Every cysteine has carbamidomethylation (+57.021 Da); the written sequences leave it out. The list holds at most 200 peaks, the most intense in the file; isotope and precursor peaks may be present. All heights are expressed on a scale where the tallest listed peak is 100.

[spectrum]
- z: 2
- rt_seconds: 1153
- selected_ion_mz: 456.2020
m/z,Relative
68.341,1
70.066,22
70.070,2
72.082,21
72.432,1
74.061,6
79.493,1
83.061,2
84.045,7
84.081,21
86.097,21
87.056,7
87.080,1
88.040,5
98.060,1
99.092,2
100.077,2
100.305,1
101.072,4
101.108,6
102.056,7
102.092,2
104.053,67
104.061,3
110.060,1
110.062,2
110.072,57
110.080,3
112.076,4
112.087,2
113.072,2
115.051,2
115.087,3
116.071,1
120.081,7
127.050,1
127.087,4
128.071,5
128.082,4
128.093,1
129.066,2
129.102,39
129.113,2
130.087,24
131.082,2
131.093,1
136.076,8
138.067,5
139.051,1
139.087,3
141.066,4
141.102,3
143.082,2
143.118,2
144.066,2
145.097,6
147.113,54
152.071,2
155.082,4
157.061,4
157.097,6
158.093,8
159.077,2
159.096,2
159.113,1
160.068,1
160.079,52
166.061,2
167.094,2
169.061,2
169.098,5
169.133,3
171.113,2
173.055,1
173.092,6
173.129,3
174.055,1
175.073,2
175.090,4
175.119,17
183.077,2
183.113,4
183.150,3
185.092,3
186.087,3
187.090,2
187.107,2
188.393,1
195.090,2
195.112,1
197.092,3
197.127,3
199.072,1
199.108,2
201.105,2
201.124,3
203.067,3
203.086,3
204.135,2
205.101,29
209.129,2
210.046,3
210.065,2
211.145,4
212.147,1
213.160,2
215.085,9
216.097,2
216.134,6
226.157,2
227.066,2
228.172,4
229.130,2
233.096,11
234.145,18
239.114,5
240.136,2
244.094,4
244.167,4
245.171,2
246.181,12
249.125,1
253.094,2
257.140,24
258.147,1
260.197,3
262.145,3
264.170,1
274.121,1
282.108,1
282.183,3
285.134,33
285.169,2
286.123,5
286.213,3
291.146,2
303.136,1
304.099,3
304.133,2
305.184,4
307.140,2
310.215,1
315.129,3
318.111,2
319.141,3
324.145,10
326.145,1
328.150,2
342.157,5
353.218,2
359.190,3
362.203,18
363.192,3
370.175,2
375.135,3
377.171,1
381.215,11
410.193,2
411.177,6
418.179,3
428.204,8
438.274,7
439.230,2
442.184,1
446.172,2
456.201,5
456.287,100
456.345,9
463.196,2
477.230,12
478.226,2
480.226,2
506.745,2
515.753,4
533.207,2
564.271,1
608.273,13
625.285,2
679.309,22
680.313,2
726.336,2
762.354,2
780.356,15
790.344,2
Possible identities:
  MTAMDGASK [0.99]
Modifications: none
Formula: C35H62N10O14S2
Share of listed intensity explained: 35%
Cleavages seen: 8 of 8
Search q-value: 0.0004
From protein: F-ATPase gamma subunit (CELE_Y69A2AR.18, Q95XJ0)
Residues: 256-264
Organism: Caenorhabditis elegans
Interpreted peaks: 104.053 -> imm(M); 147.113 -> y1; 129.102 -> y1-H2O; 205.101 -> a2; 130.087 -> y1-NH3; 679.309 -> y7; 84.081 -> imm(K-NH3); 362.203 -> y4; 234.145 -> y2; 780.356 -> y8; 608.273 -> y6; 477.230 -> y5; 233.096 -> b2; 215.085 -> b2-H2O; 173.092 -> y4-NH3++; 74.061 -> imm(T); 216.134 -> y2-H2O; 101.108 -> imm(K); 456.201 -> parent++; 286.123 -> b3-H2O; 88.040 -> imm(D); 305.184 -> y3; 244.094 -> internal DGA; 375.135 -> internal AMDG; 216.097 -> internal GAS; 680.313 -> y7 isotope; 318.111 -> internal AMD; 304.133 -> b3

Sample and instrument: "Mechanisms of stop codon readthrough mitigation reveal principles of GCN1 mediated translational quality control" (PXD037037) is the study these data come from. Species in the dataset: Caenorhabditis elegans and Homo sapiens. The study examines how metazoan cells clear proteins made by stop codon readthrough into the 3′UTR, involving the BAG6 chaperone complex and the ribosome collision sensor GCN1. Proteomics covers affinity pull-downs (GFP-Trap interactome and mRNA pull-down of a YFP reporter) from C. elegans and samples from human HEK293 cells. Digest: trypsin. Instrument: Q Exactive HF; fragmentation: HCD.